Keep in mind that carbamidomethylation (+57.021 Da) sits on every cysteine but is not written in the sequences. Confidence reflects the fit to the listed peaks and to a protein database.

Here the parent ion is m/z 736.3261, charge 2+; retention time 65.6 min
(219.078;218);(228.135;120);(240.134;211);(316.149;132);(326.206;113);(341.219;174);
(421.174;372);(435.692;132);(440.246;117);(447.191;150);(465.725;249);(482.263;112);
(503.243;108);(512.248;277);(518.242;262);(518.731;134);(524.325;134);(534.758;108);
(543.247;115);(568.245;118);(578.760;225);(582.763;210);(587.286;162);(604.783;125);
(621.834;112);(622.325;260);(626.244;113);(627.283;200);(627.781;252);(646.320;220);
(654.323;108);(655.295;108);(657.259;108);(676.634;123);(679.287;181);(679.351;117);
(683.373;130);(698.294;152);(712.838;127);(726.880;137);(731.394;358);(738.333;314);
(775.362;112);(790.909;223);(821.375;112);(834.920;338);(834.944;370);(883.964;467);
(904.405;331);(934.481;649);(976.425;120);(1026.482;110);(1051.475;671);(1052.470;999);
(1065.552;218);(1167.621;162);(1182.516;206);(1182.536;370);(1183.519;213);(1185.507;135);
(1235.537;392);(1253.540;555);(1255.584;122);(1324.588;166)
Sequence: SMVEKAEEFMAAE, probability 0.99
Mods: none | Formula: C62H98N14O23S2 | Calculated mass: 1470.6371 Da | Share of listed intensity explained: 31% | Bond coverage: 9 of 12 | Protein match: Fructose-1,6-bisphosphatase class 1 (fbp, A5FMJ5) | Residues: 322-334
Peaks accounted for:
(219.078;218) b2;(228.135;120) none;(240.134;211) none;(316.149;132) none;(326.206;113) none;(341.219;174) none;
(421.174;372) y4;(435.692;132) none;(440.246;117) none;(447.191;150) b4;(465.725;249) none;(482.263;112) none;
(503.243;108) none;(512.248;277) none;(518.242;262) none;(518.731;134) none;(524.325;134) none;(534.758;108) none;
(543.247;115) none;(568.245;118) y5;(578.760;225) none;(582.763;210) b10-H2O++;(587.286;162) none;(604.783;125) none;
(621.834;112) none;(622.325;260) none;(626.244;113) none;(627.283;200) b11++;(627.781;252) b11++ M+1;(646.320;220) b6;
(654.323;108) none;(655.295;108) none;(657.259;108) none;(676.634;123) none;(679.287;181) none;(679.351;117) none;
(683.373;130) none;(698.294;152) none;(712.838;127) none;(726.880;137) none;(731.394;358) none;(738.333;314) none;
(775.362;112) b7;(790.909;223) none;(821.375;112) none;(834.920;338) none;(834.944;370) none;(883.964;467) none;
(904.405;331) b8;(934.481;649) none;(976.425;120) none;(1026.482;110) none;(1051.475;671) b9;(1052.470;999) none;
(1065.552;218) none;(1167.621;162) none;(1182.516;206) b10;(1182.536;370) none;(1183.519;213) b10 M+1;(1185.507;135) none;
(1235.537;392) b11-H2O;(1253.540;555) b11;(1255.584;122) none;(1324.588;166) b12

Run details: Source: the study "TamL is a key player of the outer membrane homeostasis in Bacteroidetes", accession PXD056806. The sample was obtained from Flavobacterium johnsoniae. The peptides come from proteins digested with trypsin. Source instrument: timsTOF Pro.